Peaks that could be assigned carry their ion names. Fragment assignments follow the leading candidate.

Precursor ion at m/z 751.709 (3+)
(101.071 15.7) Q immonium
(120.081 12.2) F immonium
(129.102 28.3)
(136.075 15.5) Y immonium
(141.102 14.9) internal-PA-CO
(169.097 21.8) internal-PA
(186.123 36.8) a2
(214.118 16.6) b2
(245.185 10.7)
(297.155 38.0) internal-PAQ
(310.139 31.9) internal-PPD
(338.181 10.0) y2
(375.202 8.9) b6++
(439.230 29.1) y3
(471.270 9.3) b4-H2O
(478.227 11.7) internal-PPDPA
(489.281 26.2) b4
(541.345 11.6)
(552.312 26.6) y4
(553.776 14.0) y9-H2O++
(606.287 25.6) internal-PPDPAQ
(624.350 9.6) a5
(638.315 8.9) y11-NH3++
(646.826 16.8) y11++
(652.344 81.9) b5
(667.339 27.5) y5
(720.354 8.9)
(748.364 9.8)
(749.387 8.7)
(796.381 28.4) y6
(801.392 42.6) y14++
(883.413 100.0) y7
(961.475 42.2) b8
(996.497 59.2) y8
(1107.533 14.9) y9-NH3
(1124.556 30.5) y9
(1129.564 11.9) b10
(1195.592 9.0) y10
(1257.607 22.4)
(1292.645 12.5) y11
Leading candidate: NVKFYPPDPAQLSEDITRY (confident)
Modified residues: none
Monoisotopic mass: 2252.1113 Da
Explained intensity: 90%
Bond coverage: 14 of 18
Source protein: Band 4.1-like protein 3 (EPB41L3, Q9Y2J2)
Precursor neutral mass: 2252.105 Da

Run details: The sample under study is from Homo sapiens. The peptides result from digestion with chymotrypsin. Tandem mass spectra were obtained on Q Exactive Plus by means of HCD fragmentation.